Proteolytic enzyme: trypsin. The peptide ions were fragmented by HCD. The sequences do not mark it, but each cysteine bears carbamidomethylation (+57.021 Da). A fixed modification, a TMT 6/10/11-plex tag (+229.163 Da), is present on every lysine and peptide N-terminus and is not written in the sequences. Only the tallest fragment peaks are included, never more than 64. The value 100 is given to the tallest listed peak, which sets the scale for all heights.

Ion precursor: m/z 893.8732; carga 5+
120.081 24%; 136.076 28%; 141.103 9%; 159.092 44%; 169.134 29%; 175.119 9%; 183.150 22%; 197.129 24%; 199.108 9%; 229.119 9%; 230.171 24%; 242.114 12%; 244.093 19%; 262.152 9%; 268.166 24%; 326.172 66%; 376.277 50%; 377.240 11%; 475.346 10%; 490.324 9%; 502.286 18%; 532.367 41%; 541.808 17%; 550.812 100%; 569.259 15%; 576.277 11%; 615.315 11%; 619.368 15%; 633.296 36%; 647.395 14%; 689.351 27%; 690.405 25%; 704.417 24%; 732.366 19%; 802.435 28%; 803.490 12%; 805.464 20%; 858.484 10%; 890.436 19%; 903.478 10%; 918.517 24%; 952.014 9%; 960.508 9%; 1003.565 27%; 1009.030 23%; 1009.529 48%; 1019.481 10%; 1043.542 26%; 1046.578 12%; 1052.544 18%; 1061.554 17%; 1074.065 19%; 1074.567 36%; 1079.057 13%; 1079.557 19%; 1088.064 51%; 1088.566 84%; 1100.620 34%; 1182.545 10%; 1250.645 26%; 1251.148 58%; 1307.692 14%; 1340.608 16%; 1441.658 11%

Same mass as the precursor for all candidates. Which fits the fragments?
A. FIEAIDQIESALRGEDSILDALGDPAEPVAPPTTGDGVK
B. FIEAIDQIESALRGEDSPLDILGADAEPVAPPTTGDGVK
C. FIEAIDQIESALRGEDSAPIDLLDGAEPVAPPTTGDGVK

Option C. A count of matched b and y ions gives 20 for A, 20 for B and 22 for C.

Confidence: 99%
Fragment matches:
| m/z | ion |
|---|---|
| 120.081 | F immonium |
| 169.134 | internal PV-CO |
| 197.129 | internal PV |
| 199.108 | internal PT |
| 229.119 | internal ID |
| 230.171 | whole tag |
| 244.093 | internal DQ |
| 268.166 | internal PVA |
| 326.172 | internal PID |
| 376.277 | y(1) |
| 377.240 | b(1) |
| 475.346 | y(2) |
| 490.324 | b(2) |
| 502.286 | y(8)++ |
| 532.367 | y(3) |
| 541.808 | y(9)-H2O++ |
| 550.812 | y(9)++ |
| 569.259 | internal PPTTGD |
| 619.368 | b(3) |
| 647.395 | y(4) |
| 690.405 | b(4) |
| 704.417 | y(5) |
| 803.490 | b(5) |
| 805.464 | y(6) |
| 858.484 | b(13)++ |
| 918.517 | b(6) |
| 1003.565 | y(8) |
| 1009.030 | b(16)++ |
| 1009.529 | b(16)++ M+1 |
| 1043.542 | b(17)-H2O++ |
| 1046.578 | b(7) |
| 1052.544 | b(17)++ |
| 1079.057 | b(18)-H2O++ |
| 1079.557 | b(18)-NH3++ |
| 1088.064 | b(18)++ |
| 1088.566 | b(18)++ M+1 |
| 1100.620 | y(9) |
| 1250.645 | b(21)++ |
| 1251.148 | b(21)++ M+1 |